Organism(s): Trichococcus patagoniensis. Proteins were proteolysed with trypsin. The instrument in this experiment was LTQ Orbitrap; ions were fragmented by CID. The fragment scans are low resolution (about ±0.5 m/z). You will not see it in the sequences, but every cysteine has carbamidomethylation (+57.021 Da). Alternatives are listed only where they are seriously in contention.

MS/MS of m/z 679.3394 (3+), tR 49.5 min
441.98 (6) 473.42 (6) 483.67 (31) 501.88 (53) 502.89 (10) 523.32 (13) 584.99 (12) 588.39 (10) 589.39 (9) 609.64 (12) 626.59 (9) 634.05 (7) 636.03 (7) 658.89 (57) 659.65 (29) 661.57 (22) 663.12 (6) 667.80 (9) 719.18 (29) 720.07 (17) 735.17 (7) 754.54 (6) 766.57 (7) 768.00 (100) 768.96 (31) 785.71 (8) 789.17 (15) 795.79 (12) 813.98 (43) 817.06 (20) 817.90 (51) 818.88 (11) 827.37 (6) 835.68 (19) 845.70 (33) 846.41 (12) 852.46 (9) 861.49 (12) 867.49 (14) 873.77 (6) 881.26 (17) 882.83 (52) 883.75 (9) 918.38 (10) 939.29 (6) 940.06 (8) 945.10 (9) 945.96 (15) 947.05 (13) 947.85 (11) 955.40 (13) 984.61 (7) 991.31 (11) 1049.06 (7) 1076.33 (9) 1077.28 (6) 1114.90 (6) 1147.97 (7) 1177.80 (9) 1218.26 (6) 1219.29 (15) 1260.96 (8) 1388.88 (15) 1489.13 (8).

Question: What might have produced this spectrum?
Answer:
* ASIMVPNDYVGAVMEIAQK [probable, 90%]

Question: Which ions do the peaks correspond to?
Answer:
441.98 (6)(unassigned) 473.42 (6)(unassigned) 483.67 (31)(unassigned) 501.88 (53)(unassigned) 502.89 (10)(unassigned) 523.32 (13)(y10^2) 584.99 (12)(unassigned) 588.39 (10)(y5) 589.39 (9)(unassigned) 609.64 (12)(unassigned) 626.59 (9)(unassigned) 634.05 (7)(unassigned) 636.03 (7)(unassigned) 658.89 (57)(unassigned) 659.65 (29)(unassigned) 661.57 (22)(unassigned) 663.12 (6)(unassigned) 667.80 (9)(unassigned) 719.18 (29)(y6 or y13^2) 720.07 (17)(unassigned) 735.17 (7)(unassigned) 754.54 (6)(unassigned) 766.57 (7)(unassigned) 768.00 (100)(y14^2) 768.96 (31)(unassigned) 785.71 (8)(unassigned) 789.17 (15)(unassigned) 795.79 (12)(unassigned) 813.98 (43)(unassigned) 817.06 (20)(unassigned) 817.90 (51)(y15^2) 818.88 (11)(unassigned) 827.37 (6)(unassigned) 835.68 (19)(unassigned) 845.70 (33)(b16^2) 846.41 (12)(unassigned) 852.46 (9)(unassigned) 861.49 (12)(unassigned) 867.49 (14)(unassigned) 873.77 (6)(unassigned) 881.26 (17)(unassigned) 882.83 (52)(y16^2) 883.75 (9)(unassigned) 918.38 (10)(unassigned) 939.29 (6)(y17^2) 940.06 (8)(unassigned) 945.10 (9)(unassigned) 945.96 (15)(b18^2) 947.05 (13)(unassigned) 947.85 (11)(unassigned) 955.40 (13)(unassigned) 984.61 (7)(unassigned) 991.31 (11)(b9) 1049.06 (7)(unassigned) 1076.33 (9)(unassigned) 1077.28 (6)(unassigned) 1114.90 (6)(unassigned) 1147.97 (7)(unassigned) 1177.80 (9)(unassigned) 1218.26 (6)(unassigned) 1219.29 (15)(unassigned) 1260.96 (8)(unassigned) 1388.88 (15)(unassigned) 1489.13 (8)(unassigned).

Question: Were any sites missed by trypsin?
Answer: None were missed.

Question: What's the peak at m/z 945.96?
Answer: That's b18^2 at m/z 945.96, in other words the first 18 residues (ASIMVPNDYVGAVMEIAQ), charge 2+.